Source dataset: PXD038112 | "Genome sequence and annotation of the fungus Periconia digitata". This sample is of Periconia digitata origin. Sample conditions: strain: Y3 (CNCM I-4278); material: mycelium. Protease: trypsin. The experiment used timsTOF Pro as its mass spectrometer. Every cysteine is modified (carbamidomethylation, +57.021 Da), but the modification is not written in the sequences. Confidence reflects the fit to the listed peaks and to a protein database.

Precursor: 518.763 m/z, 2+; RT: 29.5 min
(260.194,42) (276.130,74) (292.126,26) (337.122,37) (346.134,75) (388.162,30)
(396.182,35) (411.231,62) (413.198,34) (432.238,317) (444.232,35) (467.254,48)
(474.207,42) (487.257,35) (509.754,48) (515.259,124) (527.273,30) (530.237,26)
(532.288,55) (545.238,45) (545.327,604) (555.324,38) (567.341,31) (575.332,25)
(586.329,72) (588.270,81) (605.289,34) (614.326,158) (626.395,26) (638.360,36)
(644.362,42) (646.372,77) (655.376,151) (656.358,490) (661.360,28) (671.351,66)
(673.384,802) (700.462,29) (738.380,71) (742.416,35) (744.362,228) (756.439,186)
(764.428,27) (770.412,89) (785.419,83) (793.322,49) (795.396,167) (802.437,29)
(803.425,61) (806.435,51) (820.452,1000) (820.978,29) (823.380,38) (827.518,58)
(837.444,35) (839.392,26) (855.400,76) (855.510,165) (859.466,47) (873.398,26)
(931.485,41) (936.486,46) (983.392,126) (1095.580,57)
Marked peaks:
mz,ion
260.194,y2 +LK
432.238,y4 +GD
545.327,y5 +I
673.384,y6 +Q
820.452,y7 +F
605.289,b5
655.376,y6-H2O
656.358,y6-NH3
802.437,y7-H2O
803.425,y7-NH3
346.134,b3-H2O
873.398,b8-NH3
276.130,int(FQ)
Call: DTFQIGDLK
Certainty: confident
Modifications: none
Chemical formula: C46H73N11O16
Source protein: Peptidase A1 domain-containing protein (PDIGIT_LOCUS8039, A0A9W4UGL7)
Protein's organism: Periconia digitata
Observed mass: 1035.511 Da
Order taken from the database: D1-T2, G6-D7, L8-K9